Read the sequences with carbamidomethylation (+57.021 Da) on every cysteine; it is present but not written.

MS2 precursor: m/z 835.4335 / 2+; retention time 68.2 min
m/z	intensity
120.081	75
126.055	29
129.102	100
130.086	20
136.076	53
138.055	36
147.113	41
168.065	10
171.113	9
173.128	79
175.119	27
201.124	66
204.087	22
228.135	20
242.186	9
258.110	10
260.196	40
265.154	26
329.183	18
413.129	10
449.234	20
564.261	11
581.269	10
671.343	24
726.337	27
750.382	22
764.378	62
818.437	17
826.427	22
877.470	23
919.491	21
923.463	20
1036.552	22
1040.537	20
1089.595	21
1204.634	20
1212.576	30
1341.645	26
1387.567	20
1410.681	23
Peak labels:
129.102  y1-H2O
147.113  y1
260.196  y2
671.343  y12++
1410.681  b14
826.427  prec-H2O++
1036.552  b11
750.382  y14++
1089.595  y10
919.491  y8
1204.634  y11
228.135  b3
130.086  y1-NH3
923.463  b10
329.183  b4
818.437  y7
581.269  b6
171.113  b2
242.186  y2-H2O
Call: VAGTHDGITAIQMDIK
Confidence in the match: firm, 99%
Also possible: none found
Formula: C71H120N20O24S; Theoretical neutral mass: 1668.8505 Da; Share of listed intensity explained: 41%; Cleavages seen: 11 of 15; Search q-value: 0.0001

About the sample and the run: The peptides result from digestion with trypsin.